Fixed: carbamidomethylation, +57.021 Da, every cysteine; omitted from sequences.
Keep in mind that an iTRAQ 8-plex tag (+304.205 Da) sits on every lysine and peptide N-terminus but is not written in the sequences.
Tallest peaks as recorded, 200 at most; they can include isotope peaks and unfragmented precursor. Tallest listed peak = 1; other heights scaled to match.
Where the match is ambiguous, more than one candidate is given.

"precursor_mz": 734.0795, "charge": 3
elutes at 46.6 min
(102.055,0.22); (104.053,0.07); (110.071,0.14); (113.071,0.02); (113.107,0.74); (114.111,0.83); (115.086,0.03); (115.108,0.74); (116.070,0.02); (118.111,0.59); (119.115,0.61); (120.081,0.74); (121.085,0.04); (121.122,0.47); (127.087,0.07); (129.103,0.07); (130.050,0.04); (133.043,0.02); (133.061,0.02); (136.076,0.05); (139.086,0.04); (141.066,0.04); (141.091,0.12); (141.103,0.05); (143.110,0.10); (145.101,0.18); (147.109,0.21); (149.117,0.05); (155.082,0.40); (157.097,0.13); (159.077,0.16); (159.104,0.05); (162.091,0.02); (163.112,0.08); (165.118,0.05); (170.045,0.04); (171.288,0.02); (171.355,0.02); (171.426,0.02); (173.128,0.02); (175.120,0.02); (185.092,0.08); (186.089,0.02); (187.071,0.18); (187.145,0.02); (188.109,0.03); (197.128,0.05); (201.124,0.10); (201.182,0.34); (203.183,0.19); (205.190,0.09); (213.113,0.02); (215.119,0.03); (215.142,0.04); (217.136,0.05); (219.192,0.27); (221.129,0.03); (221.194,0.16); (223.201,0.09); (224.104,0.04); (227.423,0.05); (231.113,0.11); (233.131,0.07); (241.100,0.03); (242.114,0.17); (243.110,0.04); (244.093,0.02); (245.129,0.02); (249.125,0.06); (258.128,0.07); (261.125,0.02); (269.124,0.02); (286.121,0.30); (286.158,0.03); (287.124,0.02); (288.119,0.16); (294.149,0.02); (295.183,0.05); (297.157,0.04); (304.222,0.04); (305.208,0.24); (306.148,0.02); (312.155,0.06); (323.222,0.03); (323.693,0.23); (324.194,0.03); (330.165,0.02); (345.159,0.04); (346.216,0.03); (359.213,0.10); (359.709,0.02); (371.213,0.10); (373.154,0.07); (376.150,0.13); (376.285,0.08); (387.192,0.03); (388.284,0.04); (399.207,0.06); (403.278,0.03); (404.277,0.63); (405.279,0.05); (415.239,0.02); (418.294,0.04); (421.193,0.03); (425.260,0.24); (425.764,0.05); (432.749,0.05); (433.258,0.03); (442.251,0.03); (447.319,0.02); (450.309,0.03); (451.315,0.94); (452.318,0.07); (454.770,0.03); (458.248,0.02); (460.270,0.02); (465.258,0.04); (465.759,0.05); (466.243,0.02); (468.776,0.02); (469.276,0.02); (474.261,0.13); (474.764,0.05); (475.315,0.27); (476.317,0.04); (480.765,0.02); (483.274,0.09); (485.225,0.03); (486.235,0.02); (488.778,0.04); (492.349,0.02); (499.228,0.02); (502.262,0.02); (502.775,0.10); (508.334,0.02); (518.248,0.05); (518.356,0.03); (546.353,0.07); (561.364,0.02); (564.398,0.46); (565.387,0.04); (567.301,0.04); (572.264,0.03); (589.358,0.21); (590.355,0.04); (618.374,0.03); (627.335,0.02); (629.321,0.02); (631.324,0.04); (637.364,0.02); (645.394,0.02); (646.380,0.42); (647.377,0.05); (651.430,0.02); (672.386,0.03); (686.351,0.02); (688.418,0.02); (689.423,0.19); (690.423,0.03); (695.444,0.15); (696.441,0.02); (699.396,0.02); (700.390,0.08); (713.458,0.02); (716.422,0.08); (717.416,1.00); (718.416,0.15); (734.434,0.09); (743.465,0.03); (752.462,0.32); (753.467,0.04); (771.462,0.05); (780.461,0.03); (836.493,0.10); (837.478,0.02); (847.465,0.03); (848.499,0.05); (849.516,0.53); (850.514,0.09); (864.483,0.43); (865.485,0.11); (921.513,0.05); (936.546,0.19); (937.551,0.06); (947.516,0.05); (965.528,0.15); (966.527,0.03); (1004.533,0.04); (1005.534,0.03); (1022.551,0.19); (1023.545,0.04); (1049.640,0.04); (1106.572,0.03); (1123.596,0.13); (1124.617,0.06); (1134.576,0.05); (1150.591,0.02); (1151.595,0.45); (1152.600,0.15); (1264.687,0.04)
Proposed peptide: VANGAFTGEISPGMIK - 0.99
PTMs: only the fixed ones; Calculated monoisotopic mass: 2199.2183 Da; Mass error: -0.7 ppm; Share of listed intensity explained: 68%; Bonds covered: 15 of 15; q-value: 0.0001; Taxon: Capra hircus
Ion assignments:
- b(5), 717.416
- y(1), 451.315
- tag reporter, 114.111
- tag reporter, 113.107
- tag reporter, 115.108
- b(1), 404.277
- tag reporter, 119.115
- tag reporter, 118.111
- y(5), 849.516
- tag reporter, 121.122
- y(2), 564.398
- b(9), 1151.595
- b(6), 864.483
- b(4), 646.380
- PG internal, 155.082
- y(4), 752.462
- PGM internal, 286.121
- b(2), 475.315
- tag ion, 305.208
- y(5)(2+), 425.260
- E immonium, 102.055
- b(3), 589.358
- a(5), 689.423
- b(8), 1022.551
- y(6), 936.546
- GE internal, 187.071
- SPG internal, 242.114
- TGE internal, 288.119
- TG internal, 159.077
- b(9) isotope, 1152.600
- b(5) isotope, 718.416
- y(3), 695.444
- b(7), 965.528
- SP-28 internal, 157.097
- a(9), 1123.596
- b(6) isotope, 865.485
- a(6), 836.493
- IS internal, 201.124
- y(5) isotope, 850.514
- a(1), 376.285
- SP internal, 185.092
- b(5)-17, 700.390
- y(1) isotope, 452.318
- PG-28 internal, 127.087
- SPGM internal, 373.154
- M immonium, 104.053
- y(6) isotope, 937.551
- PGMI internal, 399.207
- EIS-18 internal, 312.155
- b(7)-18, 947.516
- MI-28 internal, 217.136
- b(9)-17, 1134.576
- y(5)(2+) isotope, 425.764
- b(4) isotope, 647.377
- b(1) isotope, 405.279
- TG-18 internal, 141.066
- b(8)-18, 1004.533
- y(4) isotope, 753.467
- b(2) isotope, 476.317
- b(10), 1264.687
- y(7), 1049.640
- SPG-18 internal, 224.104
- a(5) isotope, 690.423
- b(8)-18 isotope, 1005.534
- b(6)-17, 847.465
- b(7) isotope, 966.527
- EIS internal, 330.165
- a(2), 447.319
- y(6)(2+), 468.776
- y(3) isotope, 696.441
- a(3), 561.364
- MI internal, 245.129
- y(6)(2+) isotope, 469.276
- IS-28 internal, 173.128
- PGM internal isotope, 287.124

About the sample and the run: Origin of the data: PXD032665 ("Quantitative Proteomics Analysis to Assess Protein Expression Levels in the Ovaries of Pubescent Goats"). Organism: Capra hircus. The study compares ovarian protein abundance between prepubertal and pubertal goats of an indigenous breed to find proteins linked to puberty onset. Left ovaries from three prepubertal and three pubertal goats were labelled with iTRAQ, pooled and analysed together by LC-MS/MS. Proteins were proteolysed with trypsin. Instrument for these spectra: Q Exactive HF.